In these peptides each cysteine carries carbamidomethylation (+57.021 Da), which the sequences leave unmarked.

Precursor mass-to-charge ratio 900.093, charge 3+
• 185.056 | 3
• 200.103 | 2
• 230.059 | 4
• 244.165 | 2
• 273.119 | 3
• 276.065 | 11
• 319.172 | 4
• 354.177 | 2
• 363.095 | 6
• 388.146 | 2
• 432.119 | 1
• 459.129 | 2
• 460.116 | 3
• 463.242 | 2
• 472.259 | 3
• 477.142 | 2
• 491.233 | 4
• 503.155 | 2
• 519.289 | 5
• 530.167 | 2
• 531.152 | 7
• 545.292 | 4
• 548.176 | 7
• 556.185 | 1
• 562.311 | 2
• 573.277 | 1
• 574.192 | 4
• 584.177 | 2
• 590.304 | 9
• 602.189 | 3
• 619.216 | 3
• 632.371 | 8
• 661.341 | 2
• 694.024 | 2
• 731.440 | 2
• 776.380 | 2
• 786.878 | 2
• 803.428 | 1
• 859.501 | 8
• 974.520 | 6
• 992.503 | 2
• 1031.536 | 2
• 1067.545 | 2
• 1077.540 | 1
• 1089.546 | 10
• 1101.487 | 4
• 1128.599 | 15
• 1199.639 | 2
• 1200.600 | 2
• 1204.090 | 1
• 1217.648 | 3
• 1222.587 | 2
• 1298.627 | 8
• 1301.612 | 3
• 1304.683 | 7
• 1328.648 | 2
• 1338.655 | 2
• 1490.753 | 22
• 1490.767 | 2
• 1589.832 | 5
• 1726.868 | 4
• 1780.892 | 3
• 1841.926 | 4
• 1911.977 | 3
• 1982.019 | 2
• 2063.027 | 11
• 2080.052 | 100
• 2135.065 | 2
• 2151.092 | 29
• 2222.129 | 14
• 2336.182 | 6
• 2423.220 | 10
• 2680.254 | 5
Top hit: CDSNAAPAANHVWSKDDQVLSISGR (prob. 0.99)
Explained intensity: 77%
Backbone bonds with an ion: 18 of 24
Protein: Neuroglian (NEMVEDRAFT_v1g240518, A7RT95)
Position in protein: 525-549
Observed mass: 2697.257 Da
Order taken from the database: C1-D2, P7-A8, A9-N10, S21-I22, S23-R25
Annotated peaks: 273.119 -> SNA internal; 276.065 -> b2; 319.172 -> y3; 354.177 -> NAAP internal; 363.095 -> b3; 388.146 -> DSNA internal; 459.129 -> b4-H2O; 460.116 -> b4-NH3; 477.142 -> b4; 491.233 -> PAANH internal; 519.289 -> y5; 530.167 -> b5-H2O; 531.152 -> b5-NH3; 548.176 -> b5; 590.304 -> PAANHV internal; 602.189 -> b6-NH3; 619.216 -> b6; 632.371 -> y6; 731.440 -> y7; 859.501 -> y8; 974.520 -> y9; 1031.536 -> y19-H2O^2+; 1067.545 -> y20-NH3^2+; 1089.546 -> y10; 1199.639 -> y11-H2O; 1200.600 -> y11-NH3; 1217.648 -> y11; 1304.683 -> y12; 1490.753 -> y13; 1589.832 -> y14; 1726.868 -> y15; 1911.977 -> y17; 2063.027 -> y19-NH3; 2080.052 -> y19; 2151.092 -> y20; 2222.129 -> y21; 2336.182 -> y22; 2423.220 -> y23

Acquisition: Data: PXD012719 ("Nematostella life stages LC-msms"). Source organism: Nematostella vectensis. Digested with trypsin. Mass spectrometer: Q Exactive. Where isotope peaks gave a fragment's charge, it was converted to its singly charged m/z.